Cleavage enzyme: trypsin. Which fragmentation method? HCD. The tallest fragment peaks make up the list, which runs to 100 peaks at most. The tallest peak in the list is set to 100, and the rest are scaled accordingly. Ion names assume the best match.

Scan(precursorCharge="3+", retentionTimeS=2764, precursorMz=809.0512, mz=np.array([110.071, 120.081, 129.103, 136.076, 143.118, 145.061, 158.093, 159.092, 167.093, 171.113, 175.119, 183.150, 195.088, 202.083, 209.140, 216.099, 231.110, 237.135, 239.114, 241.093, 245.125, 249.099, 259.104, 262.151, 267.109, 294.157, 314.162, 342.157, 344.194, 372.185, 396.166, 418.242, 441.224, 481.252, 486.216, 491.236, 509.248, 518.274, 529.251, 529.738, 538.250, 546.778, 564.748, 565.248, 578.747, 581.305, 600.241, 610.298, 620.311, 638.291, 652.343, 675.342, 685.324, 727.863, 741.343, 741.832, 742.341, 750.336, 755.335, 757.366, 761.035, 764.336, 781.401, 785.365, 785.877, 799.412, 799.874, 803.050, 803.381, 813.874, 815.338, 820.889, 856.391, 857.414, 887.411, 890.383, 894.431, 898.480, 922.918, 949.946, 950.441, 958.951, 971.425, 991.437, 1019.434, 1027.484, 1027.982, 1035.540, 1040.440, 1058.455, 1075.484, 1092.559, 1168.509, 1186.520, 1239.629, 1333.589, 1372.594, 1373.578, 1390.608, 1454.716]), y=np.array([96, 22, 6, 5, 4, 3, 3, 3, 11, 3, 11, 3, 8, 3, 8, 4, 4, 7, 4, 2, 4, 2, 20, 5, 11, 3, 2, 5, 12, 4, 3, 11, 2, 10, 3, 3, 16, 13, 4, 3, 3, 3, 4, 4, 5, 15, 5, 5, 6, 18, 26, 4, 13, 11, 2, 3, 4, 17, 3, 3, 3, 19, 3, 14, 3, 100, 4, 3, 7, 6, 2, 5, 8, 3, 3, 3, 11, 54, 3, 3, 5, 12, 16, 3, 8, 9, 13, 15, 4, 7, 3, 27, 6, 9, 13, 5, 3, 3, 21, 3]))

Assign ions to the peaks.
y1 +R at 175.119, y2 +S at 262.151, y4 +GV at 418.242, y5 +Y at 581.305, y6 +A at 652.343, y7 +F at 799.412, y8 +V at 898.480, y9 +H at 1035.540, y9++ at 518.274, y10 +G at 1092.559, y11 +F at 1239.629, y13 +SQ at 1454.716, y13++ at 727.863, y15++ +AD at 820.889, y16++ +F at 894.431, y17++ +E at 958.951, y18++ +H at 1027.484, y21+++ +GGI at 761.035, b2 +SG at 145.061, b3 +G at 202.083, b4 +G at 259.104, b5 +I at 372.185, b6 +H at 509.248, b7 +E at 638.291, b8 +F at 785.365, b9 +A at 856.391, b10 +D at 971.425, b10++ at 486.216, b11 +S at 1058.455, b12 +Q at 1186.520, b13 +F at 1333.589, b14 +G at 1390.608, b15++ +H at 764.336, b16++ +V at 813.874, b17++ +F at 887.411, b18++ +A at 922.918, y1-NH3 at 158.093, y2-NH3 at 245.125, y3-NH3 at 344.194, y7-H2O at 781.401, y12-H2O++ at 675.342, y17-H2O++ at 949.946, y17-NH3++ at 950.441, b4-H2O at 241.093, b6-H2O at 491.236, b11-H2O at 1040.440, b12-H2O at 1168.509, b14-H2O at 1372.594, b14-NH3 at 1373.578, b15-H2O++ at 755.335, a4 at 231.110, a6 at 481.252, a7 at 610.298, a8 at 757.366, parent-H2O+++ at 803.050, parent-NH3+++ at 803.381, int GI-CO at 143.118, int GH-CO at 167.093, int GI at 171.113, int GH at 195.088, int HV-CO at 209.140, int SQ at 216.099, int HV at 237.135, int HE-CO at 239.114, int HE-H2O at 249.099, int HE at 267.109, int GHV at 294.157, int FGH at 342.157, int FGHV at 441.224, imm(H) at 110.071, imm(F) at 120.081, imm(Y) at 136.076, y18++ isotope at 1027.982

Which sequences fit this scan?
{"SGGGIHEFADSQFGHVFAYGVSR": "confident"}